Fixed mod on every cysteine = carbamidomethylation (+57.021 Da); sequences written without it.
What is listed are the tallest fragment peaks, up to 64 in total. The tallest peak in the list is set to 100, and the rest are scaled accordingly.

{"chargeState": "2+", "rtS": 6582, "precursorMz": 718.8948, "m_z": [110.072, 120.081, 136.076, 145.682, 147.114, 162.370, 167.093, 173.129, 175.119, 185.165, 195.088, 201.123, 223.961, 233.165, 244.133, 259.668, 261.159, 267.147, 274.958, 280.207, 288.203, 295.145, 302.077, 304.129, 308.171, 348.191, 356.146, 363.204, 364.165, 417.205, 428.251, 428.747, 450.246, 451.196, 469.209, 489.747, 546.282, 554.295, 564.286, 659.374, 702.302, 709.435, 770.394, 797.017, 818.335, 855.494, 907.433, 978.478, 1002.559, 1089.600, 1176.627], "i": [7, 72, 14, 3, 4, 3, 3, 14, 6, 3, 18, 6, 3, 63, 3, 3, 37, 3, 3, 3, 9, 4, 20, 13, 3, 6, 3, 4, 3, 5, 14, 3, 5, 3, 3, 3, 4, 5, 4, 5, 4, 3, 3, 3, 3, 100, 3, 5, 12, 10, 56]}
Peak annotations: {"175.119": "y(1) +R", "288.203": "y(2) +L", "546.282": "y(4) +EE", "659.374": "y(5) +L", "855.494": "y(7) +PV", "428.251": "y(7)^2", "1002.559": "y(8) +F", "1089.600": "y(9) +S", "1176.627": "y(10) +S", "261.159": "b(2) +FL", "348.191": "b(3) +S", "564.286": "b(5)-H2O", "233.165": "a(2)", "173.129": "internal LS-CO", "201.123": "internal LS", "120.081": "Imm-F"}
Top candidate: FLSSFPVLEELR - 0.99
Formula: C68H105N15O19
Calculated mass: 1435.7711 Da
Explained intensity: 71%
Cleavages seen: 8 of 11
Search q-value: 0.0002
Measured neutral mass: 1435.775 Da
Residues the ladder does not order: F1-L2, P6-V7

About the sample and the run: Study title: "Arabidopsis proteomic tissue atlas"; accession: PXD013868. Organism of origin: Arabidopsis thaliana. Conditions of this sample: strain: Columbia-0; genotype: wild type. Enzyme: trypsin. Fragmentation was carried out by HCD, with Q Exactive HF as the instrument.